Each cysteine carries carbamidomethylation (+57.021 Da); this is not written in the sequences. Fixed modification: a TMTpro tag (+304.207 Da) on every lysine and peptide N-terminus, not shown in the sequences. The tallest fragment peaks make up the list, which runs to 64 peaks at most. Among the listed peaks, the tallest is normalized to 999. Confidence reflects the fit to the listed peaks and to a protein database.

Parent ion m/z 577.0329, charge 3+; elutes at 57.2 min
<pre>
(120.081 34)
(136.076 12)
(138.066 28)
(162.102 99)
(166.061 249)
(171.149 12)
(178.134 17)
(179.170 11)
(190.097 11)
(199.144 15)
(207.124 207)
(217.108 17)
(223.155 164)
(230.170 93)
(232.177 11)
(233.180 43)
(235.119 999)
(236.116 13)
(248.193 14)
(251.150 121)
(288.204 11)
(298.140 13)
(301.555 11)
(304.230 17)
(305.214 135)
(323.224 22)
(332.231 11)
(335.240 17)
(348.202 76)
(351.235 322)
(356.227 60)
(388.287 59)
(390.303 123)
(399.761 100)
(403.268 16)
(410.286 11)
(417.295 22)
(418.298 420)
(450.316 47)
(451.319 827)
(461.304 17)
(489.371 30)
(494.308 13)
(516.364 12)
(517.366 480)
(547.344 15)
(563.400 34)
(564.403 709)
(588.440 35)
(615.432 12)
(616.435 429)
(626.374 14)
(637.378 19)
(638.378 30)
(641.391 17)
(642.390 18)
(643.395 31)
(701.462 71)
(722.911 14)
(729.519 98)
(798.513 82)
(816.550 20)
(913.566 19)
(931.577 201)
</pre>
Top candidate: LVVISDPHIK - 99%
Modifications: only the fixed ones; Theoretical neutral mass: 1728.0795 Da; Mass error: -1.5 ppm; Cleavages seen: 9 of 9
Peak assignments: 171.149: internal VV-CO, 199.144: internal VV, 207.124: internal PH-CO, 223.155: internal HI-CO, 235.119: internal PH, 251.150: internal HI, 305.214: cleaved tag, 348.202: internal PHI, 351.235: y3²⁺, 390.303: a1, 399.761: y4²⁺, 418.298: b1, 451.319: y1, 489.371: a2, 517.366: b2, 564.403: y2, 588.440: a3, 616.435: b3, 701.462: y3, 729.519: b4, 798.513: y4, 816.550: b5, 913.566: b6-H2O, 931.577: b6

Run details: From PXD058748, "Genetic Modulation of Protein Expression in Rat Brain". The sample comes from Rattus norvegicus. Experimental condition: material: whole brain. Enzyme: trypsin. Instrument and fragmentation method: Orbitrap Fusion, HCD.